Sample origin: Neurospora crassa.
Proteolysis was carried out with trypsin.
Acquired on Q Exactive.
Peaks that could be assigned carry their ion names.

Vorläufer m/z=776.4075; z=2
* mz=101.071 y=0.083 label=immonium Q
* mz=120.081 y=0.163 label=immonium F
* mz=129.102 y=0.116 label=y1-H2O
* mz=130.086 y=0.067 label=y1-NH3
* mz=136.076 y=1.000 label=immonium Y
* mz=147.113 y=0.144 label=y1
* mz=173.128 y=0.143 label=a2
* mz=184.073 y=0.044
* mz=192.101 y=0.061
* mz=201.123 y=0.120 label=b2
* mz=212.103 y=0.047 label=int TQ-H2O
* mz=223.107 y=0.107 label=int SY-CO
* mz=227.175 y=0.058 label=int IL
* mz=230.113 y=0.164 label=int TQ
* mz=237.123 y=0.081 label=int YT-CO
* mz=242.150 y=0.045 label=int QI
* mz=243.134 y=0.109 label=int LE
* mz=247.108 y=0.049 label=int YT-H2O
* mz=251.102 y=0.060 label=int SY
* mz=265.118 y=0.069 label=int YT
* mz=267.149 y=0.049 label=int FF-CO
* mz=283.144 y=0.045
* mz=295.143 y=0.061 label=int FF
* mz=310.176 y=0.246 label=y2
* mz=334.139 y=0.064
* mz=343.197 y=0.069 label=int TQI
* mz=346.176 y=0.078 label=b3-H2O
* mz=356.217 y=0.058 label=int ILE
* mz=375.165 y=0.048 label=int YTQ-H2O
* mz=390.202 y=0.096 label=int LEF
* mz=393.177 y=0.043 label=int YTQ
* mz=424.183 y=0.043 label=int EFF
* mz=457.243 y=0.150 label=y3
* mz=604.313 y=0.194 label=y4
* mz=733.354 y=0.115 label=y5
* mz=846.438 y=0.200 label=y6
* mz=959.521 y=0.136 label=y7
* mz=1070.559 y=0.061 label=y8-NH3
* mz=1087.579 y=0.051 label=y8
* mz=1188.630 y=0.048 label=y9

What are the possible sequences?
LSYTQILEFFYK (firm)

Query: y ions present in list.
y1, y2, y3, y4, y5, y6, y7, y8 and y9.